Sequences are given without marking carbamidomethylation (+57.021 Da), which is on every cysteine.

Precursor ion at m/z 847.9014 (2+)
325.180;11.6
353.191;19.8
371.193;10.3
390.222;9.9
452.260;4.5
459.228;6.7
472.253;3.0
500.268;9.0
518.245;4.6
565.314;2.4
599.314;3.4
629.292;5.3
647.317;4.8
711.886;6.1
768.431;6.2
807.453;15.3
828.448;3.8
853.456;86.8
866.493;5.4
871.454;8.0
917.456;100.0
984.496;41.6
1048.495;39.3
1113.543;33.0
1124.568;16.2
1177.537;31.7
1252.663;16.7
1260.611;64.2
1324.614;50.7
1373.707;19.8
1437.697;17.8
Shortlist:
  EQIFEMPT(fo)GGAAIM(ox)R: 30%
Ion assignments: 371.193 b3, 459.228 y9(2+), 629.292 b5-H2O, 853.456 y9-CH4SO, 917.456 y9, 984.496 y10-CH4SO, 1048.495 y10, 1113.543 y11-CH4SO, 1177.537 y11, 1260.611 y12-CH4SO, 1324.614 y12, 1437.697 y13

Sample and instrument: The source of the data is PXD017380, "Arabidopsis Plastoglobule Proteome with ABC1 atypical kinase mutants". The sample material stems from Arabidopsis thaliana. Experimental condition: strain: Col-0; time: 2.5 weeks growth; medium: soil, 16 hour photoperiod. The digestion used trypsin. Data were collected on Q Exactive.